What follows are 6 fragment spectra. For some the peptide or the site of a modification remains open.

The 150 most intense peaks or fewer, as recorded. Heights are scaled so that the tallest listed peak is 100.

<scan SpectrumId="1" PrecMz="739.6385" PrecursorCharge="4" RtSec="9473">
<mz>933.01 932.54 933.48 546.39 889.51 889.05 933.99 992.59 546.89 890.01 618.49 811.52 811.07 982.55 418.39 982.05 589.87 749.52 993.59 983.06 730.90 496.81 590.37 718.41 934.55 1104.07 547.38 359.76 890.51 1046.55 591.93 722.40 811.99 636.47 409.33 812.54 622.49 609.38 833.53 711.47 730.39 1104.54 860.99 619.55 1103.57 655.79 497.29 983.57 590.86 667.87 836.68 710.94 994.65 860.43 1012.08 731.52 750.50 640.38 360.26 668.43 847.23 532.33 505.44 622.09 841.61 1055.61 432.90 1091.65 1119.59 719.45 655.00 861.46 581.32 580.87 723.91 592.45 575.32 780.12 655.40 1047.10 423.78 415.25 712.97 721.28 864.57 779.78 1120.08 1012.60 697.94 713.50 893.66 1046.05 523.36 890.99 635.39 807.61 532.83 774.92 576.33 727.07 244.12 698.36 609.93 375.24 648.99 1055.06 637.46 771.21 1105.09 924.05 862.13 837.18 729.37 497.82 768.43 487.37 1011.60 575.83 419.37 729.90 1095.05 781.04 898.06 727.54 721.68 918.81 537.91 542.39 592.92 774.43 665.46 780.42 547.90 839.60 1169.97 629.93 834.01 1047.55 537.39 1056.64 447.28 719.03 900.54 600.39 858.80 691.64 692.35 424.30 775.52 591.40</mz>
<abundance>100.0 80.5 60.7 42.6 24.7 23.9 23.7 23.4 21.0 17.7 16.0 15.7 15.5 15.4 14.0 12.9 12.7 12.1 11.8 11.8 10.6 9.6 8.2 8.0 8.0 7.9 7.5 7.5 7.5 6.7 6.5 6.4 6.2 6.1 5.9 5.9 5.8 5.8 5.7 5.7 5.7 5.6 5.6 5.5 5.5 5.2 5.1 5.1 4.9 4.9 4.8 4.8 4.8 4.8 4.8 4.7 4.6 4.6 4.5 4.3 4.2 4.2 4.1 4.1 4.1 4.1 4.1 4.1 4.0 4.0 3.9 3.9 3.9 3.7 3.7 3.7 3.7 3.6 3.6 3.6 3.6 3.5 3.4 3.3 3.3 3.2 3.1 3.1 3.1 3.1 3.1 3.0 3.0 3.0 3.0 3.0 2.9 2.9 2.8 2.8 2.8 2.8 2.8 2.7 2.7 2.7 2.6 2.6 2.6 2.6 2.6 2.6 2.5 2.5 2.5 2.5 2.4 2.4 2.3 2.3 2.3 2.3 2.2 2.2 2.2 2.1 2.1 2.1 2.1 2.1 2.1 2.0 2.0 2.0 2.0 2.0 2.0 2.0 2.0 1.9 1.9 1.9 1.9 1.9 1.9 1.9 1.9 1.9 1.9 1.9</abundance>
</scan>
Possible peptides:
  [iTRAQ8plex]-LSLMDQVSGVEAFLQ[Deamidated]VSQPPDPHR | low, 50%
  [iTRAQ8plex]-LSLMDQVSGVEAFLQVSQPPDPHR isolated at M+1 | very low, 35%
  something unlisted | very low, 15%
Peaks accounted for, taking the likeliest candidate: y3 at 409.33; y6 at 718.41; y14(2+) at 811.52; y16(2+) at 889.51; y17(2+) at 933.01; y18(2+) at 982.55; b1 at 418.39; b2 at 505.44; b3 at 618.49; b4 at 749.52; b5 at 864.57; b6 at 992.59; b6(2+) at 496.81; b7 at 1091.65; b7(2+) at 546.39; b8(2+) at 589.87; b14-H2O(2+) at 889.05; b1 iso1 at 419.37; b3 iso1 at 619.55; b4 iso1 at 750.50; b6 iso1 at 993.59

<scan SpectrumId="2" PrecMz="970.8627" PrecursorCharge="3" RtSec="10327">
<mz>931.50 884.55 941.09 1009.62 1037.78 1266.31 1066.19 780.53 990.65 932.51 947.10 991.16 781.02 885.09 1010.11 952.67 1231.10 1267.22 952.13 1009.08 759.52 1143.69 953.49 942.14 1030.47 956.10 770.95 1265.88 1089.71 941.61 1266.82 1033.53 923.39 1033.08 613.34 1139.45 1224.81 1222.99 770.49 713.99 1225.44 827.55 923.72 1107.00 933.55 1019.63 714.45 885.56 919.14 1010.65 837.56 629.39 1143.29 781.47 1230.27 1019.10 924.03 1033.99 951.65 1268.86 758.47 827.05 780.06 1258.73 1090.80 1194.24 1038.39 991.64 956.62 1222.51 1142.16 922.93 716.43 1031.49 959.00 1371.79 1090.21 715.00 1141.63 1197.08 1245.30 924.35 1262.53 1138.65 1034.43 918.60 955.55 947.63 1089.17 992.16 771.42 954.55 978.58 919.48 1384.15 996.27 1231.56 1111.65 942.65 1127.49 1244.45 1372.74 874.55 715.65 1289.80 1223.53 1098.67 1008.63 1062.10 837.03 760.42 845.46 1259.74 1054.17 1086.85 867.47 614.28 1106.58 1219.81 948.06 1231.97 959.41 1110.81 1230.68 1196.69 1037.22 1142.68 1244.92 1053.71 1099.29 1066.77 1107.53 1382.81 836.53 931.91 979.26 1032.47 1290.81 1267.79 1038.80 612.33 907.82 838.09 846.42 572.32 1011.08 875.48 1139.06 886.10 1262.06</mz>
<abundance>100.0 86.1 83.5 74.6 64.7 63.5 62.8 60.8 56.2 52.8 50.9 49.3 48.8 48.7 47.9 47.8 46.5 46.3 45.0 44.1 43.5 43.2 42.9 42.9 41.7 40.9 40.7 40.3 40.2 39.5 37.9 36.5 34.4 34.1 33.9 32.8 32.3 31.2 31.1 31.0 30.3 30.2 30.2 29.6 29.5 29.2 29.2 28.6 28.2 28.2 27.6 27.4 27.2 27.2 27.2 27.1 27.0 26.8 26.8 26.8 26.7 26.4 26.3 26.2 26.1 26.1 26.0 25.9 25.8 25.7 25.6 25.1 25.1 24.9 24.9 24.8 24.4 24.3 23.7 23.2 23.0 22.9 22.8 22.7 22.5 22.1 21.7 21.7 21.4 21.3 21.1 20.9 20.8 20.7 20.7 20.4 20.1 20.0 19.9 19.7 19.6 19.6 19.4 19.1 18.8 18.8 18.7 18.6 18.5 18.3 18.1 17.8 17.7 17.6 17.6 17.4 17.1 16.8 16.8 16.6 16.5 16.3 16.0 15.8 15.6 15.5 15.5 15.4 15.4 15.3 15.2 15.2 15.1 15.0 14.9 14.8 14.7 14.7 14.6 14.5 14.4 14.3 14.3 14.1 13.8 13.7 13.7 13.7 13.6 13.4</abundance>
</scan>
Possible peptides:
  [iTRAQ8plex]-LQQGVSTTVAHLLDLVGSASGPGGWR | high, 90%
Calculated monoisotopic mass: 2909.5666 Da
Peaks accounted for: y5 at 572.32; y6 at 629.39; y7 at 716.43; y9 at 874.55; y10 at 931.50; y11 at 1030.47; y12 at 1143.69; y13 at 1258.73; y14 at 1371.79; y19(2+) at 947.10; b10 at 1289.80; b11(2+) at 713.99; b13(2+) at 827.05; b14(2+) at 884.55; b15(2+) at 941.09; b16(2+) at 990.65; b17(2+) at 1019.10; y9 iso1 at 875.48; y11 iso1 at 1031.49; y13 iso1 at 1259.74; b10 iso1 at 1290.81; y14 iso1 at 1372.74

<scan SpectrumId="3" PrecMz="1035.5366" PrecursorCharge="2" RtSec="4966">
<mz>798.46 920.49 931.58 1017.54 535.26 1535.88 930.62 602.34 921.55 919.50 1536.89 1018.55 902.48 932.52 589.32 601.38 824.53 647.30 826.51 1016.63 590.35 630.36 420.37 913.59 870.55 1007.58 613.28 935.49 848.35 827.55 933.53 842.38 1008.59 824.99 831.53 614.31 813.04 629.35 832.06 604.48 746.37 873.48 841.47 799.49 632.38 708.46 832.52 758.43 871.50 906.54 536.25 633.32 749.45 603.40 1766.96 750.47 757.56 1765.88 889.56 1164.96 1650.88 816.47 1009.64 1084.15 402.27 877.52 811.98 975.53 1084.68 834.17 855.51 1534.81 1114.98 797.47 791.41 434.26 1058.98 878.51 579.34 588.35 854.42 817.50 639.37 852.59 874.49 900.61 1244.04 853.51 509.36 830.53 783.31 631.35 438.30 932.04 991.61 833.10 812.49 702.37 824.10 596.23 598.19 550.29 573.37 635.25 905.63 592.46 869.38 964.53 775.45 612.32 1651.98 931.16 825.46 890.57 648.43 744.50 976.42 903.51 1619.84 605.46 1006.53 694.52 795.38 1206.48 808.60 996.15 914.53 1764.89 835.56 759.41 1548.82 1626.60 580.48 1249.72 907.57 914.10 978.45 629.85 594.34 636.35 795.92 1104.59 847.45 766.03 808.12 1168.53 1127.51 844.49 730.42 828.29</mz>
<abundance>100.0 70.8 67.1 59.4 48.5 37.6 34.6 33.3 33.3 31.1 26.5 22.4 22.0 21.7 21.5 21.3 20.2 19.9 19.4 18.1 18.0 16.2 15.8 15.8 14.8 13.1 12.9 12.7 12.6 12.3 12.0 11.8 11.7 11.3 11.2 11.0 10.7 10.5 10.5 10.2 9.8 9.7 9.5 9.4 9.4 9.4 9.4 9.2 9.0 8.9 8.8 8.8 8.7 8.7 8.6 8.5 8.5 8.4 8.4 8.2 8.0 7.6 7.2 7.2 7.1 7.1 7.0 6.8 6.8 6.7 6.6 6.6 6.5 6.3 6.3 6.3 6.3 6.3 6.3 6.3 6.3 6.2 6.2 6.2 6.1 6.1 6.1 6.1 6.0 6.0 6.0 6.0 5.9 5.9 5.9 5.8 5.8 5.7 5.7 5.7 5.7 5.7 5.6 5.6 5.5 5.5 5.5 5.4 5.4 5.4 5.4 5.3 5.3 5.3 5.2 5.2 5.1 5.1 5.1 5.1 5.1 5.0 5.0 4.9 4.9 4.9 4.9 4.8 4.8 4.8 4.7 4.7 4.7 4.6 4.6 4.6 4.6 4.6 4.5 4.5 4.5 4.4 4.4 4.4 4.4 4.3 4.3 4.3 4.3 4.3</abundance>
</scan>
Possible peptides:
  [iTRAQ8plex]-DDPSQ[Deamidated]STNVLGEAK[iTRAQ8plex] | high, 95%
Calculated monoisotopic mass: 2069.0738 Da
Peaks accounted for: y4 at 708.46; y6 at 920.49; y12 at 1535.88; y13 at 1650.88; b1 at 420.37; b2 at 535.26; b3 at 632.38; b5 at 848.35; b6 at 935.49; b9 at 1249.72; b12 at 1548.82; b13 at 1619.84; y7-H2O at 1016.63; b5-H2O at 830.53; b5-NH3 at 831.53; a3 at 604.48; b2 iso1 at 536.25; y6 iso1 at 921.55; y12 iso1 at 1536.89; y13 iso1 at 1651.98

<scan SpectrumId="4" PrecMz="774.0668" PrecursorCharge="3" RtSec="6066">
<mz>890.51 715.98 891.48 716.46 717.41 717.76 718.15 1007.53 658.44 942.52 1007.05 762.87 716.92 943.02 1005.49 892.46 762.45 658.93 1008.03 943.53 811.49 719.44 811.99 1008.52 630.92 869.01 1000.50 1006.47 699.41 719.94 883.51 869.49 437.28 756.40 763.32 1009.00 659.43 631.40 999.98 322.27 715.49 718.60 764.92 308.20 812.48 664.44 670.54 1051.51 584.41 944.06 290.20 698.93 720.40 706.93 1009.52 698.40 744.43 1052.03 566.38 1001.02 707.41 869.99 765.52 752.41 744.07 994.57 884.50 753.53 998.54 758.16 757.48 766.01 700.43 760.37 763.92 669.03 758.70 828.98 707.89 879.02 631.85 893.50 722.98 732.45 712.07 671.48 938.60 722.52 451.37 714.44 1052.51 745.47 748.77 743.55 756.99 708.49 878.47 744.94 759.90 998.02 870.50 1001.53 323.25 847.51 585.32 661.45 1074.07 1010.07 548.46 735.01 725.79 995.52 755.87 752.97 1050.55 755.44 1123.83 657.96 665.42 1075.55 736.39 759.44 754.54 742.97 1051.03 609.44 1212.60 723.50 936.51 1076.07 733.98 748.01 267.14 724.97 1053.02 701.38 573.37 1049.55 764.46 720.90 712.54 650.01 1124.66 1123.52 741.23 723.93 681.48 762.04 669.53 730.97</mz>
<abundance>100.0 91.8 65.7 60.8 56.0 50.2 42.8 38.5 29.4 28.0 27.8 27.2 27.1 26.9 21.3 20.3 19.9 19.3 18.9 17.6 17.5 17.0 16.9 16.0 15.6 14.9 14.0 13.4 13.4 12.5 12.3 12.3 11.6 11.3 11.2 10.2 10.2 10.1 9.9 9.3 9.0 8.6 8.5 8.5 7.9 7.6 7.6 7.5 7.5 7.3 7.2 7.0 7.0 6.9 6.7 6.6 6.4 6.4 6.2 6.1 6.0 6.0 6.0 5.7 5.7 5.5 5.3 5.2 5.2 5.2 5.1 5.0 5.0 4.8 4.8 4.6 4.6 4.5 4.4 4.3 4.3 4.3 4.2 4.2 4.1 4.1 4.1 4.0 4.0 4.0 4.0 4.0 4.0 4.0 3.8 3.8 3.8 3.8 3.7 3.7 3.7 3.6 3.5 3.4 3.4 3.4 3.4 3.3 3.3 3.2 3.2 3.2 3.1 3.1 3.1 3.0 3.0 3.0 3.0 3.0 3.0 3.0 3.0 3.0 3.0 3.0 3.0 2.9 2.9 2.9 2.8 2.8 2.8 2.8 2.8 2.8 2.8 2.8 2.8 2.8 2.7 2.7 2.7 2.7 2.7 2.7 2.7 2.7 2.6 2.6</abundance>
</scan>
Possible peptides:
  GLHEFDALK[iTRAQ8plex]DPEVNEFR | very high, 99%
Calculated monoisotopic mass: 2319.1802 Da
Peaks accounted for: y2 at 322.27; y5 at 664.44; y7 at 890.51; y8 at 1005.49; y9(2+) at 719.44; y11(2+) at 811.49; y12(2+) at 869.01; y13(2+) at 942.52; y14(2+) at 1007.05; y15(3+) at 717.76; b3 at 308.20; b4 at 437.28; b6 at 699.41; b8 at 883.51; b9(2+) at 658.44; b10(2+) at 715.98; b15(2+) at 1000.50; y5 iso1 at 665.42; b6 iso1 at 700.43; b8 iso1 at 884.50; y7 iso1 at 891.48; y8 iso1 at 1006.47

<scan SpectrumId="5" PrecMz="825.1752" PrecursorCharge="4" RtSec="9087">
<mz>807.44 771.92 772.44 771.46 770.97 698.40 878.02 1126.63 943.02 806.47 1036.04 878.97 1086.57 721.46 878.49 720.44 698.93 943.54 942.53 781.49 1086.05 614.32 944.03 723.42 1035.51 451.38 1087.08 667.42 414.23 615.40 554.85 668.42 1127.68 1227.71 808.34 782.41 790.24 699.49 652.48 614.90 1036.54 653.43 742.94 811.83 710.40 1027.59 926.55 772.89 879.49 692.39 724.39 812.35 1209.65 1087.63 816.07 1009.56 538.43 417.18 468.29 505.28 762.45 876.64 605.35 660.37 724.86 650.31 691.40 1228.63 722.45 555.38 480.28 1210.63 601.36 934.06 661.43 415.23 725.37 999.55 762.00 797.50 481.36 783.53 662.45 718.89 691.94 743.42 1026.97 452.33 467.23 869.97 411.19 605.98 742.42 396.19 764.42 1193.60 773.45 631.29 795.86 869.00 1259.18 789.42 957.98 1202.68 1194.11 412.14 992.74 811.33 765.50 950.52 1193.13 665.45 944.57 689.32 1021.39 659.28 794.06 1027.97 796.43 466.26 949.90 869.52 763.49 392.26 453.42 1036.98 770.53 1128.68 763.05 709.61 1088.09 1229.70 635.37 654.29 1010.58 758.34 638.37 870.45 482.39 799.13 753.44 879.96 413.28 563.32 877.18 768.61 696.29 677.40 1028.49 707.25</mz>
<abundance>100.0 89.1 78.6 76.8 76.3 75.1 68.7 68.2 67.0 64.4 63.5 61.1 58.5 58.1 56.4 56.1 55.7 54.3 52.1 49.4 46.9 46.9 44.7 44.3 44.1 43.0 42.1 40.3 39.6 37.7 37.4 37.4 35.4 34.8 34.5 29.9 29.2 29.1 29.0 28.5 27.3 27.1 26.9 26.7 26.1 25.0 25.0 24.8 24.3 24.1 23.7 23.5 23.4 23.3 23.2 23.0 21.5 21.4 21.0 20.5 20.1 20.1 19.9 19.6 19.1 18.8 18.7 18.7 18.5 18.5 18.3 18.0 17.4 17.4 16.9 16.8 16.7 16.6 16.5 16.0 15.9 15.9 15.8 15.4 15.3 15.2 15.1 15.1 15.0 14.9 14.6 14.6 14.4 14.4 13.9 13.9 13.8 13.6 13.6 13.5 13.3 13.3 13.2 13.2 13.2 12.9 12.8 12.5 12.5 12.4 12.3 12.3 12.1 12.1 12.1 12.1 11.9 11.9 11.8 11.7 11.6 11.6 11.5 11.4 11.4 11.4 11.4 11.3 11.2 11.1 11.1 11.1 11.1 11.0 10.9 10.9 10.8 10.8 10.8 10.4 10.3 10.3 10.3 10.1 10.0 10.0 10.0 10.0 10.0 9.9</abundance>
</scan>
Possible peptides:
  [iTRAQ8plex]-YFPDVTVTWEVDGTTQTTGIENSK[iTRAQ8plex] isolated at M+1 | moderate, 80%
  [iTRAQ8plex]-YFPDVTVTWEVDGTTQTTGIEN[Deamidated]SK[iTRAQ8plex] | very low, 5%
  something unlisted | very low, 15%
Peaks accounted for, taking the likeliest candidate: y1 at 451.38; y2 at 538.43; y3 at 652.48; y4 at 781.49; y12(2+) at 770.97; y14(2+) at 878.02; y15(2+) at 942.53; y16(2+) at 1035.51; y17(2+) at 1086.05; b1 at 468.29; b5 at 926.55; b6 at 1027.59; b7 at 1126.63; b8 at 1227.71; b14(2+) at 957.98; y1 iso1 at 452.33; y4 iso1 at 782.41; b7 iso1 at 1127.68; b8 iso1 at 1228.63

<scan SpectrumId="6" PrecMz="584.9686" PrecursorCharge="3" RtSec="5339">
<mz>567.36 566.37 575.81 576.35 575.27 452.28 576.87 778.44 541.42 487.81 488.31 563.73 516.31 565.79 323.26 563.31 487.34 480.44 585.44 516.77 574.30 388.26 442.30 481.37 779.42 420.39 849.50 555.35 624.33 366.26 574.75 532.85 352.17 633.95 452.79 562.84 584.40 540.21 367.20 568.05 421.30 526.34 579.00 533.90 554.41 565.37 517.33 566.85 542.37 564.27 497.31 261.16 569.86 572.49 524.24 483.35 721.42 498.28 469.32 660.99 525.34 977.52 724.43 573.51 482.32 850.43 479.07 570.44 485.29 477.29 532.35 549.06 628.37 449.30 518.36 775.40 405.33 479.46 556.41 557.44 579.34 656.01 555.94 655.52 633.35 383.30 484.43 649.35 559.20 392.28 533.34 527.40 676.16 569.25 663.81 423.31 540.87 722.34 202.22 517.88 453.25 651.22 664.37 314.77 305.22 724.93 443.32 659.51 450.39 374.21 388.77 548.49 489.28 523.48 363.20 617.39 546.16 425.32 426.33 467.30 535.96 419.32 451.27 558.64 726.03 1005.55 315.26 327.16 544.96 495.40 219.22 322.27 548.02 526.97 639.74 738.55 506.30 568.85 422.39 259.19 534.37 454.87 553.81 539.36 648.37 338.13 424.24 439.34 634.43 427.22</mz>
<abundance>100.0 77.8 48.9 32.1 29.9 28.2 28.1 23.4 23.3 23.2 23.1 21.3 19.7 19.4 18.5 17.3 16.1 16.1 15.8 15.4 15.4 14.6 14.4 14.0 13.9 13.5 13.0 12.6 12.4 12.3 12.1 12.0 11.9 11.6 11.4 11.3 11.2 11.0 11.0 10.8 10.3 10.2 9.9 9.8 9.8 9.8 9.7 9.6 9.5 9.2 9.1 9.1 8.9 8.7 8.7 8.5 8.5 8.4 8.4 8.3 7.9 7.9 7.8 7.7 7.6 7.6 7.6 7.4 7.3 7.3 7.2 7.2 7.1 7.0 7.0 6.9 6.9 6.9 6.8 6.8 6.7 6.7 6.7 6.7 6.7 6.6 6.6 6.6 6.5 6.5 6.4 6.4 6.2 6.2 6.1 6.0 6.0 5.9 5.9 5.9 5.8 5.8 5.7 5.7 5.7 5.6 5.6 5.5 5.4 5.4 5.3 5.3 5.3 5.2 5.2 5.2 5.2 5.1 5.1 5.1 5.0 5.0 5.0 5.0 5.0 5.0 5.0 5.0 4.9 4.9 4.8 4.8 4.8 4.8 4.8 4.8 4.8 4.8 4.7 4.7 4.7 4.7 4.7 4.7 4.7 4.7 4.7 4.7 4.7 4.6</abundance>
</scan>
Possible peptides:
  [iTRAQ8plex]-HWFQAGFSPSGAR isolated at M+1 | very high, 99%
Calculated monoisotopic mass: 1750.8846 Da
Peaks accounted for: y5 at 487.34; y6 at 574.30; y7 at 721.42; y8 at 778.44; y9 at 849.50; y10 at 977.52; y11(2+) at 562.84; b1 at 442.30; b2 at 628.37; b3 at 775.40; b3(2+) at 388.26; b4(2+) at 452.28; b5(2+) at 487.81; b6(2+) at 516.31; y5-H2O at 469.32; parent-H2O(3+) at 579.00; b1 iso1 at 443.32; y8 iso1 at 779.42; y9 iso1 at 850.43

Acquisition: Sample origin: Mus musculus. The study asks which proteins bind neuronal PI3K in response to astrocyte-secreted signals. Sample details: strain: Ht22; material: cells; extract: PI3K p85 immunoprecipitate; mixed channels: astrocyte conditioned media x3, cell-free media x3, blocking-peptide negative control. The proteins underwent trypsin digestion. Setup: Orbitrap Fusion, CID. The fragment scans are low resolution (about ±0.5 m/z).